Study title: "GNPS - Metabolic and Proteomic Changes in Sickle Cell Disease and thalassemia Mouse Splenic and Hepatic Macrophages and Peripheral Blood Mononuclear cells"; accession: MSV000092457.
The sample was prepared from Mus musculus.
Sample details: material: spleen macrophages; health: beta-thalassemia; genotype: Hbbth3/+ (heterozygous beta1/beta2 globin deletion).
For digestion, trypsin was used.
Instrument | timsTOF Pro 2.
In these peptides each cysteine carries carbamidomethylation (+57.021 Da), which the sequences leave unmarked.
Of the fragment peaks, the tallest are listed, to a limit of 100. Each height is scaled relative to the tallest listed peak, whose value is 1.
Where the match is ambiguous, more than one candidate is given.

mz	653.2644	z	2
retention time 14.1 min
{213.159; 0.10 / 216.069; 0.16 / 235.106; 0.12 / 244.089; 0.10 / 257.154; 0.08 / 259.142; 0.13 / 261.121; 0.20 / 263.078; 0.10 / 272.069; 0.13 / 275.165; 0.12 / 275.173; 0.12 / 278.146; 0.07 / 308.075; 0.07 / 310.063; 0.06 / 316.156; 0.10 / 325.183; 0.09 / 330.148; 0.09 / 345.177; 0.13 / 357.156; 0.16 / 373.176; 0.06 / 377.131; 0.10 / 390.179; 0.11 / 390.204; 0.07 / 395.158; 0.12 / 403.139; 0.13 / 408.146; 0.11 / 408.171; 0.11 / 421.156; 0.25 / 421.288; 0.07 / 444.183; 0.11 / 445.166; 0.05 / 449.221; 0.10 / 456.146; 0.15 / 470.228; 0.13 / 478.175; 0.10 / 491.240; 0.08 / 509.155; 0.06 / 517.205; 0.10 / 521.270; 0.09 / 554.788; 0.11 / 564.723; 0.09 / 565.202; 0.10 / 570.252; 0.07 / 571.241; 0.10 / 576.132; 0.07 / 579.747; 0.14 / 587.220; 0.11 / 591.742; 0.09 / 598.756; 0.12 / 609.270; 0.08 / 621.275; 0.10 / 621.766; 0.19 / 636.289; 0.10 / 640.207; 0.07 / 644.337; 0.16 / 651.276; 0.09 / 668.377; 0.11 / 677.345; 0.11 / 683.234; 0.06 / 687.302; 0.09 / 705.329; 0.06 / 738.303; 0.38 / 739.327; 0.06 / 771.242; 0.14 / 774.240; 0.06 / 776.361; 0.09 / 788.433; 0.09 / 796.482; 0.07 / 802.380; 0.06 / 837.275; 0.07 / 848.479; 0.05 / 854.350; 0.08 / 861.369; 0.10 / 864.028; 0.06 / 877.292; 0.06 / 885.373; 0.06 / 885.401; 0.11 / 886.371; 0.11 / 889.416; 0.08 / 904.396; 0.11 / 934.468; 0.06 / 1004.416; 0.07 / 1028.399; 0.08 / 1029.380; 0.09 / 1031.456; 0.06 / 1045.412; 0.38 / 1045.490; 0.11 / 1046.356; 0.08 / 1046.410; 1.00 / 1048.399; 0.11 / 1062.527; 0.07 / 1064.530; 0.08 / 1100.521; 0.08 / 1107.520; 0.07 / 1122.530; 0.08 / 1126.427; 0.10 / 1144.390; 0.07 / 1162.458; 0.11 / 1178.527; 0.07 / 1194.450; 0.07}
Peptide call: LM[Oxidation]CFSCTDQK
Reliability: high
Close rivals: -
Calculated mass: 1304.5199 Da
Precursor mass error: -4.4 ppm
Matched intensity: 16%
Backbone bonds with an ion: 7 of 9
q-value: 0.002
Protein match: Lymphocyte antigen 6E (Ly6e, Q64253)
Residues: 27-36
Protein's organism: Mus musculus
Cleavage: one end was not made by the enzyme
Fragment ions:
y2+	275.173
b3-CH4SO+	357.156
y3-NH3+	373.176
y3+	390.204
b3+	421.156
y4+	491.240
y5+	651.276
y6+	738.303
y7+	885.373
y8-NH3+	1028.399
y8+	1045.412